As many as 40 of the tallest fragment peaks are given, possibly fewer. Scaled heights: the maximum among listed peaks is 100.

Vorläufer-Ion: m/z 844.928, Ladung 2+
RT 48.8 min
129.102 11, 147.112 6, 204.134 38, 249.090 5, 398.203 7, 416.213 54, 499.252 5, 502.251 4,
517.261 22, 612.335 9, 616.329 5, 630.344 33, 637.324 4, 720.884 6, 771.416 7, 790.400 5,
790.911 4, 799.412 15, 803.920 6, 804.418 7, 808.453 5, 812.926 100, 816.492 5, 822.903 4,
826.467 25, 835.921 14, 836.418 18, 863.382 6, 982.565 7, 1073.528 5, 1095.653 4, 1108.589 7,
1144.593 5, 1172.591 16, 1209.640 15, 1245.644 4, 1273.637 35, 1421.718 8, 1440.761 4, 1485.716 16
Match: M[Oxidation]TGC[Carbamidomethyl]QIRPIVTPDGK
Estimated probability: 99%
Modifications: oxidation on M1 and carbamidomethylation on C4
Cleavages seen: 9 of 14
Measured neutral mass: 1687.841 Da
Peak identities:
129.10 → y(1)-H2O
147.11 → y(1)
204.13 → y(2)
249.09 → b(2)
398.20 → y(4)-H2O
416.21 → y(4)
499.25 → y(5)-H2O
517.26 → y(5)
616.33 → y(6)
637.32 → b(11)++
720.88 → y(13)++
808.45 → y(8)-H2O
812.93 → precursor-CH4SO++
826.47 → y(8)
835.92 → precursor-H2O++
836.42 → precursor-NH3++
863.38 → b(7)
982.57 → y(9)
1073.53 → b(9)
1095.65 → y(10)
1108.59 → b(10)-CH4SO
1144.59 → a(10)
1172.59 → b(10)
1209.64 → b(11)-CH4SO
1245.64 → a(11)
1273.64 → b(11)
1421.72 → b(13)-CH4SO
1440.76 → y(13)
1485.72 → b(13)

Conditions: The protease used was trypsin. Which instrument and fragmentation? Orbitrap Exploris 480 and HCD.